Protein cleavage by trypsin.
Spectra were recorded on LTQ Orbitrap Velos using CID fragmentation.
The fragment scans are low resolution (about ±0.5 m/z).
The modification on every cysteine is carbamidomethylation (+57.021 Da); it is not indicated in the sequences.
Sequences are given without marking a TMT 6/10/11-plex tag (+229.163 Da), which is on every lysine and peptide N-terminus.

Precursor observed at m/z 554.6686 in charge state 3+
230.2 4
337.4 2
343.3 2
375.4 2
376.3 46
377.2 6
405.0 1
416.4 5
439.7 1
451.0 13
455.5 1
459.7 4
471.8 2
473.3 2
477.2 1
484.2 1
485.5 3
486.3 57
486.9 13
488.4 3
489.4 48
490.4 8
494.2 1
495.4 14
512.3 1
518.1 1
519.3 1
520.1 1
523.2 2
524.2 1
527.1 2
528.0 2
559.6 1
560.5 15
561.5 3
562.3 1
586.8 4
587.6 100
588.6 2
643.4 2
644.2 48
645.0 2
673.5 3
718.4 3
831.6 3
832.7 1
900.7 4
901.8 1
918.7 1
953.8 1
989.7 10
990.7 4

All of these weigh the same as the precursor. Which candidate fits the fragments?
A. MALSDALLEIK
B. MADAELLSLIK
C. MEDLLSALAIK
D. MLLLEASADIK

C, i.e. MEDLLSALAIK.

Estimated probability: 99%
Assignments: 587.6 = b9^2, 486.3 = b7-H2O^2, 489.4 = y2, 644.2 = b10^2, 376.3 = y1, 560.5 = y3, 495.4 = b7^2, 451.0 = b6-H2O^2, 989.7 = b7, 377.2 = y1 isotope, 459.7 = b6^2, 990.7 = b7 isotope, 561.5 = y3 isotope, 718.4 = b4, 673.5 = y4